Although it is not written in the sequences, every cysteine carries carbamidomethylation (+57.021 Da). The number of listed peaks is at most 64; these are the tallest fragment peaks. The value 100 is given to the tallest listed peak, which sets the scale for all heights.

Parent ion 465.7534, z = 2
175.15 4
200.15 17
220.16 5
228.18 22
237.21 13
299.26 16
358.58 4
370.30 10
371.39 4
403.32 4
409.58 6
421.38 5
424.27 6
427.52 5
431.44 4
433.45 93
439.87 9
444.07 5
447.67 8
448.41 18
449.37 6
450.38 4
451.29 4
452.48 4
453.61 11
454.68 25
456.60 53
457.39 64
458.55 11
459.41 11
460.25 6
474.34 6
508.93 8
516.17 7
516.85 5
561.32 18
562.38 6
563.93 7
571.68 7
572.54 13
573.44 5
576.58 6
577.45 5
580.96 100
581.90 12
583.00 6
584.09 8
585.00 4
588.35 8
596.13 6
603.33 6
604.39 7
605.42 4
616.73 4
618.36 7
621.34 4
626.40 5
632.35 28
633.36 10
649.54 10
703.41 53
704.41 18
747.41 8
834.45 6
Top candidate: NLAASAEVR 99%
Theoretical neutral mass: 929.4930 Da; Mass error: -0.9 ppm; Share of listed intensity explained: 31%; Cleavages seen: 6 of 8; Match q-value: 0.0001; Neutral mass: 929.492 Da; Residues whose order the peaks leave open: N1-L2, E7-V8
Identified fragments: 456.60 precursor-H2O²⁺; 703.41 y7; 632.35 y6; 228.18 b2; 561.32 y5; 704.41 y7 M+1; 200.15 a2; 299.26 b3; 370.30 b4; 633.36 y6 M+1; 562.38 y5 M+1; 474.34 y4; 403.32 y3; 175.15 y1

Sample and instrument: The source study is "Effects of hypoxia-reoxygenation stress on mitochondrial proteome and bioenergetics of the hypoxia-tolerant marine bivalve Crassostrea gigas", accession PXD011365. Derived from Magallana gigas. Experimental condition: material: gill mitochondria; extract: phosphoprotein-enriched mitochondrial proteins. The proteins were cleaved with trypsin. Low-resolution MS/MS; allow 0.5 m/z on fragment masses.